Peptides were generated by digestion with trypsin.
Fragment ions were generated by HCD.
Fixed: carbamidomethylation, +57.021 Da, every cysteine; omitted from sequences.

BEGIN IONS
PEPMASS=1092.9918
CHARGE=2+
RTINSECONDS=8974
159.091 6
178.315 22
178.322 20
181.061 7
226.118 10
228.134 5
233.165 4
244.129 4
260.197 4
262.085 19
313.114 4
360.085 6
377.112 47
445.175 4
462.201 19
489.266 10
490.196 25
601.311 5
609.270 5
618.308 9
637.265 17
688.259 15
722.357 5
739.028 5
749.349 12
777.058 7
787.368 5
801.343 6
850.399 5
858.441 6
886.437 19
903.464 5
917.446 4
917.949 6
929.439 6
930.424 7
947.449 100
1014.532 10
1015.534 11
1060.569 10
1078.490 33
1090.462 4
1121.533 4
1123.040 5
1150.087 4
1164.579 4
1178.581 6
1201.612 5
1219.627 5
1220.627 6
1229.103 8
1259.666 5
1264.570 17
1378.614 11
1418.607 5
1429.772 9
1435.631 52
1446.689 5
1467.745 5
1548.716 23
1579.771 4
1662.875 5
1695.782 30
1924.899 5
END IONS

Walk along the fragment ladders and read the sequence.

The precursor at m/z 1092.9918, charge 2+, has a neutral mass of 2183.969 Da.

y ladder, starting at 19.018 for water plus a proton, read from the C-terminus:
y2 260.197: +241.179 = possibly K + L/I
y4 489.266: +229.069 = possibly D + N
y5 618.308: +129.042 = E
y6 749.349: +131.041 = M
y7 850.399: +101.050 = T
y8 947.449: +97.050 = P
y9 1078.490: +131.041 = M
y10 1264.570: +186.080 = W
y11 1378.614: +114.044 = N
y12 1435.631: +57.017 = G
y13 1548.716: +113.085 = L/I
y14 1695.782: +147.066 = F
Subtracting the last y ion from MH+: 489.19 = a stretch that the mass alone does not identify

b series, reading in from the N-terminus, initial value a proton (1.007):
b2 262.085: +261.078 = possibly C(+57.02) + T, or M(+15.99) + N
b3 377.112: +115.027 = D
b4 490.196: +113.084 = L/I
b5 637.265: +147.069 = F

These singly charged ions give only part of the sequence: <261.078>DLFLGNWMPTME<229.069><241.179>. Each L may be isoleucine.

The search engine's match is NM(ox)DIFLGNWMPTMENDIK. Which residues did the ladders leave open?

Gap 261.078 -> NM(ox) (261.078)
Gap 229.069 -> ND (229.070)
Gap 241.179 -> IK (241.179)
Peptide mass: 2183.969 Da (calculated).

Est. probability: 0.99
Peak annotations:
- 947.449: y8
- 1435.631: y12
- 377.112: b3
- 1078.490: y9
- 1695.782: y14
- 490.196: b4
- 1548.716: y13
- 262.085: b2
- 462.201: a4
- 1264.570: y10
- 637.265: b5
- 688.259: int PTMEND
- 749.349: y6
- 1378.614: y11
- 489.266: y4
- 618.308: y5
- 930.424: y8-NH3
- 929.439: y8-H2O
- 159.091: immonium W
- 360.085: b3-NH3
- 609.270: a5
- 850.399: y7
- 260.197: y2
- 1090.462: b9-NH3
- 313.114: b3-CH4SO